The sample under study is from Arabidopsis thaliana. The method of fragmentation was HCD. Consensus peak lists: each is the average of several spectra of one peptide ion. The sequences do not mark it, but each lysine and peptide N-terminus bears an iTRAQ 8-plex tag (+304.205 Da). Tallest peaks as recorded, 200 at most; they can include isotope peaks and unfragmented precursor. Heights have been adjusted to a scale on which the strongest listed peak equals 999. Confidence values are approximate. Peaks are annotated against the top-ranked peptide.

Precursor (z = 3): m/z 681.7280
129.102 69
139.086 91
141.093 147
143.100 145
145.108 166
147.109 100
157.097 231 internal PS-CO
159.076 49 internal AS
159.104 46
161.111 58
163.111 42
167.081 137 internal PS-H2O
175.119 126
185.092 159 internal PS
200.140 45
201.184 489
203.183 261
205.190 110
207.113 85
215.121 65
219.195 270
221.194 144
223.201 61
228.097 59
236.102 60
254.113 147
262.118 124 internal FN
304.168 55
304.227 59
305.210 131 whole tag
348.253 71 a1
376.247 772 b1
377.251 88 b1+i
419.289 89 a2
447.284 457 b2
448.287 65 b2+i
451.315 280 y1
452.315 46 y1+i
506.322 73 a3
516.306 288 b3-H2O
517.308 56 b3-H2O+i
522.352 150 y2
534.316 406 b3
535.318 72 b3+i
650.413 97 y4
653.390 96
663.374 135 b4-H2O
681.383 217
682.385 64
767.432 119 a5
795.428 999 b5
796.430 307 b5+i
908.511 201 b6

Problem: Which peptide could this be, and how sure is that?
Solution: AASFNIIPSSTGAAK - 0.99

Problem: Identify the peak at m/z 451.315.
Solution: For m/z 451.315, the assignment is y1: the last residue (K), charge 1+.

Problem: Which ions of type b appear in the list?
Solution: b1, b2, b3, b5 and b6.